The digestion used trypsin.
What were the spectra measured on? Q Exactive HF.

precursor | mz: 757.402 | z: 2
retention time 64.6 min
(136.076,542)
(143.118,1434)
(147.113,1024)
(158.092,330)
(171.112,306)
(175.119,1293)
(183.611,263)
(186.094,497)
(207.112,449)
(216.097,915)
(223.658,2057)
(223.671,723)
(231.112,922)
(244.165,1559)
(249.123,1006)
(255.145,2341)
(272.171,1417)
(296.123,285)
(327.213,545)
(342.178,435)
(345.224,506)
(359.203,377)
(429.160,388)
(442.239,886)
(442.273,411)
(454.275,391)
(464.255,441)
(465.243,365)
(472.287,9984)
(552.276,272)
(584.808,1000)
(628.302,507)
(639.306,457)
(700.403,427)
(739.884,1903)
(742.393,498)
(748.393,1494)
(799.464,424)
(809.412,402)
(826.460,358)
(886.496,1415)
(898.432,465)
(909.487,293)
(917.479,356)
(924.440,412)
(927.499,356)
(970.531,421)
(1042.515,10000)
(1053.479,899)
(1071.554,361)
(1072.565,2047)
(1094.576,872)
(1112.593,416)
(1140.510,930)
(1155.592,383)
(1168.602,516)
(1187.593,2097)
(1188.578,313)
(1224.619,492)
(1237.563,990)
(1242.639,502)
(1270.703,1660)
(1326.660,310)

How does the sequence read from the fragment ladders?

The precursor, m/z 757.402 with charge state 2+, has neutral mass 1512.789 Da.

Stepping through the y ions from the C-terminus, beginning from water plus a proton (19.018):
y1 175.119: +156.101 = R
y2 272.171: +97.052 = P
y3 359.203: +87.032 = S
y4 472.287: +113.084 = L/I
y6 700.403: +228.116 = a gap that could be D + L/I, or E + V
y7 799.464: +99.061 = V
y8 886.496: +87.032 = S
y? 1072.565: +186.069 = a gap that could be W, or A + D, or E + G
y? 1187.593: +115.028 = D
Interval from the last y ion to the full peptide (MH+): 326.20 = a gap, left open

From a start of one proton (1.007), the b ions read from the N-terminal end:
b2 171.112: +170.105 = a gap that could be A + V, or G + L/I
b3 327.213: +156.101 = R
b4 442.239: +115.026 = D
b? 628.302: +186.063 = a gap that could be W, or A + D, or E + G
b? 927.499: +299.197 = a gap, left open
b? 1042.515: +115.016 = D
b? 1155.592: +113.077 = L/I
b? 1242.639: +87.047 = S
Whole peptide (MH+, less water) minus the last b ion: 253.15 = a gap that could be P + R

Given the precursor mass, the b ion at 927.499 and the y ion at 700.403 break bonds that are 113.10 apart: L/I

These steps get as far as [170.105]RD[186.063]SVLDLSPR, leaving the gaps open. Any L could be I.

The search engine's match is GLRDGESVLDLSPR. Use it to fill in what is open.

GL accounts for the 170.105 gap (calc. 170.106).
GE accounts for the 186.063 gap (calc. 186.064).
Whole peptide: calculated 1512.790 Da, measured 1512.789.

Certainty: 0.99
Peak labels:
  143.118 a2+
  158.092 y1-NH3+
  171.112 b2+
  175.119 y1+
  255.145 y2-NH3+
  272.171 y2+
  327.213 b3+
  342.178 y3-NH3+
  359.203 y3+
  442.239 b4+
  454.275 y4-H2O+
  464.255 b9++
  472.287 y4+
  628.302 b6+
  700.403 y6+
  748.393 prec-H2O++
  799.464 y7+
  886.496 y8+
  909.487 b9-H2O+
  927.499 b9+
  1042.515 b10+
  1072.565 y10+
  1155.592 b11+
  1187.593 y11+
  1224.619 b12-H2O+
  1242.639 b12+
  1326.660 y12-NH3+